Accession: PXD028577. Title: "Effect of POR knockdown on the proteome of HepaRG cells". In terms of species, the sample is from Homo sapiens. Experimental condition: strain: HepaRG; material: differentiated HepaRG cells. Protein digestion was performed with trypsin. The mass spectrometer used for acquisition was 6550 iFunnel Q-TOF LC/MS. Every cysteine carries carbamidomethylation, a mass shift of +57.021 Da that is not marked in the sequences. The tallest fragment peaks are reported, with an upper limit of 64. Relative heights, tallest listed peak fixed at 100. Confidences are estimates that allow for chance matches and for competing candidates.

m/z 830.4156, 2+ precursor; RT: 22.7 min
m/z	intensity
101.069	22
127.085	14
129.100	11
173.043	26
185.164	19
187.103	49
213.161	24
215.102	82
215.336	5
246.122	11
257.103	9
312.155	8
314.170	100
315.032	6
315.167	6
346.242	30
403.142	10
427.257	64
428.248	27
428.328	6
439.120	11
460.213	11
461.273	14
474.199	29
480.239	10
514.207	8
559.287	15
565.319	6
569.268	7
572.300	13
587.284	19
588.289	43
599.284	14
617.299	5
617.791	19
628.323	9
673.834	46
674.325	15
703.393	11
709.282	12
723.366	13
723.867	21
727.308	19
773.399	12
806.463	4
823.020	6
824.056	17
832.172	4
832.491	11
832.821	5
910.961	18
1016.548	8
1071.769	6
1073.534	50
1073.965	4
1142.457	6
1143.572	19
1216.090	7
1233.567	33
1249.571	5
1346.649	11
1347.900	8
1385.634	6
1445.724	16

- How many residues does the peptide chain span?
  It contains 15 residues.

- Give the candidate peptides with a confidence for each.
    DVVICPDASLEDAKK - secure, 99%

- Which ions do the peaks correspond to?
  * 129.100 = y1-H2O
* 185.164 = internal-VI-CO
* 213.161 = internal-VI
* 215.102 = b2
* 314.170 = b3
* 315.167 = internal-DAK
* 346.242 = y3
* 427.257 = b4
* 461.273 = y4
* 480.239 = y9-NH3^2+
* 559.287 = a5
* 569.268 = b5-H2O
* 572.300 = y5-H2O
* 587.284 = b5
* 617.299 = y11^2+
* 673.834 = y12^2+
* 703.393 = y6
* 723.366 = y13^2+
* 723.867 = y13^2+ 13C
* 773.399 = y7-NH3
* 1073.534 = y10
* 1233.567 = y11
* 1346.649 = y12
* 1385.634 = b13
* 1445.724 = y13

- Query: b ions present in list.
  b2, b3, b4, b5 and b13.

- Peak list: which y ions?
  y3, y4, y6, y10, y11, y12 and y13.

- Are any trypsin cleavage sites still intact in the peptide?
  1 left uncut: after K14.